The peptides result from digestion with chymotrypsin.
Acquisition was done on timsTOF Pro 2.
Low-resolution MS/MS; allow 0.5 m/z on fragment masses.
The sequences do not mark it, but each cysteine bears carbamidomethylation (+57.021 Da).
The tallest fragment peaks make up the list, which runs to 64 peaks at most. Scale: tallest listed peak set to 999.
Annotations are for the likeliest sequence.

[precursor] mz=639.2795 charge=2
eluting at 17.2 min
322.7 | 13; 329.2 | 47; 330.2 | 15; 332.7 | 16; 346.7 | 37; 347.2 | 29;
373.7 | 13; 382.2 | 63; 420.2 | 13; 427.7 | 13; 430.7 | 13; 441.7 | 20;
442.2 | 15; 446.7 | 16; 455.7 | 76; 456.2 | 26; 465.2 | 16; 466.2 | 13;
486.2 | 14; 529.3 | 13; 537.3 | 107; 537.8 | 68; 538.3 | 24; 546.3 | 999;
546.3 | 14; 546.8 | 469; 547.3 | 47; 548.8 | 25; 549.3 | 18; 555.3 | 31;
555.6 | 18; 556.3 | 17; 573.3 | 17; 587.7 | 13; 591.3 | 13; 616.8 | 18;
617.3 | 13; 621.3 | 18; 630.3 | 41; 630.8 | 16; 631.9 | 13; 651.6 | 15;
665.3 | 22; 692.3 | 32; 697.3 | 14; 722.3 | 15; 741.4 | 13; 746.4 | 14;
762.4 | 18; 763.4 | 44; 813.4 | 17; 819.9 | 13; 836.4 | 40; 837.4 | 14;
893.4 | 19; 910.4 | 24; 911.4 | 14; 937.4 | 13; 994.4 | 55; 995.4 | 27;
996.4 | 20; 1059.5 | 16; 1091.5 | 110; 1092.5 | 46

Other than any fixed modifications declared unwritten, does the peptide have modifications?
Modifications to report: none.

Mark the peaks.
y10++ = 546.3 | y10 = 1091.5 | y4 = 537.3 | y3-H2O = 382.2 | y9 = 994.4 | y2 = 329.2 | y10 13C = 1092.5 | p-H2O++ = 630.3 | y7 = 836.4 | y9 13C = 995.4 | b11++ = 548.8 | y5 = 665.3 | y7 13C = 837.4

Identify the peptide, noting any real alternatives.
GEPGTNGQHAFY
Reliability: 0.99